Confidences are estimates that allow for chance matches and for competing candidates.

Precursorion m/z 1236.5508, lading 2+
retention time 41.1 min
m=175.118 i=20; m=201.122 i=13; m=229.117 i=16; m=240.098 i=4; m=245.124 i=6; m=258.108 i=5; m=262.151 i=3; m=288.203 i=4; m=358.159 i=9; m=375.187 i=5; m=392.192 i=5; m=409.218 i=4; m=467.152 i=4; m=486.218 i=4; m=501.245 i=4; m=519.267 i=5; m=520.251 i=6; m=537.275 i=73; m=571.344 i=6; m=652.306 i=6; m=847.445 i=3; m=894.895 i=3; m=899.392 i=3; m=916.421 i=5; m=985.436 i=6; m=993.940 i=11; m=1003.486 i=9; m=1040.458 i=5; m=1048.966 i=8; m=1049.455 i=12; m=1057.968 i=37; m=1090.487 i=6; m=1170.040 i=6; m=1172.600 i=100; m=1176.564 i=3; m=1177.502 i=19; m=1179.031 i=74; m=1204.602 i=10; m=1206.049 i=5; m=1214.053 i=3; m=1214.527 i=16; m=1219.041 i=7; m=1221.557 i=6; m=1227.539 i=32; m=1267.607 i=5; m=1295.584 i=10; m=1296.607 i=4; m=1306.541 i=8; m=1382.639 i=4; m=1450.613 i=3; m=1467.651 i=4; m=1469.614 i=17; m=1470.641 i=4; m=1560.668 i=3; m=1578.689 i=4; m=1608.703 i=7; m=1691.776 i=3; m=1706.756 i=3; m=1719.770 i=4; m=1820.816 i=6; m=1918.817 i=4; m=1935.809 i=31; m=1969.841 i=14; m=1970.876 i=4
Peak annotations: {"175.118": "y1+", "262.151": "y2+", "409.218": "y3+", "537.275": "y4+", "652.306": "y5+", "916.421": "y7+", "1090.487": "y9+", "1177.502": "y10+", "1306.541": "y11+", "1469.614": "y12+", "894.895": "y14++", "993.940": "y16++", "1057.968": "y17++", "1179.031": "y19++", "229.117": "b2+", "358.159": "b3+", "486.218": "b4+", "1003.486": "b8+", "1295.584": "b10+", "1382.639": "b11+", "1719.770": "b14+", "1820.816": "b15+", "1935.809": "b16+", "245.124": "y2-NH3+", "392.192": "y3-NH3+", "519.267": "y4-H2O+", "520.251": "y4-NH3+", "899.392": "y7-NH3+", "985.436": "y8-H2O+", "1608.703": "y13-NH3+", "1969.841": "y16-NH3+", "1048.966": "y17-H2O++", "1049.455": "y17-NH3++", "1170.040": "y19-H2O++", "1918.817": "b16-NH3+", "201.122": "a2+", "1227.539": "parent-H2O++", "240.098": "int. EQ-H2O", "258.108": "int. EQ"}
Call: DLEQPTYRYESSSYTDQFSR
Assignment confidence: high
Other possibilities: none in contention
Modified residues: none; Monoisotopic mass: 2471.0877 Da; Mass error: -0.3 ppm; Bonds covered: 16 of 19; Protein: Tight junction protein 1 (TJP1, Q07157); Organism: Homo sapiens; Neutral mass: 2471.087 Da; Residues the ladder does not order: P5-T6, Y7-R8

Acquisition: Species of origin: Homo sapiens. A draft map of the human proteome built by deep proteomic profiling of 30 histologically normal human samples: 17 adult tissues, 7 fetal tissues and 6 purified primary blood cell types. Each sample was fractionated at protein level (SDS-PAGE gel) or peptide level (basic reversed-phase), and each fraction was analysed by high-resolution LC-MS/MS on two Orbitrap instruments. Recorded for this sample: clinical group: histologically normal; time: fetal; material: heart; extract: basic reversed-phase peptide fractionation; method: basic reversed-phase fractionation, LTQ Orbitrap Elite; fraction: 29. The digest was prepared with trypsin. For these spectra the fragmentation method was HCD.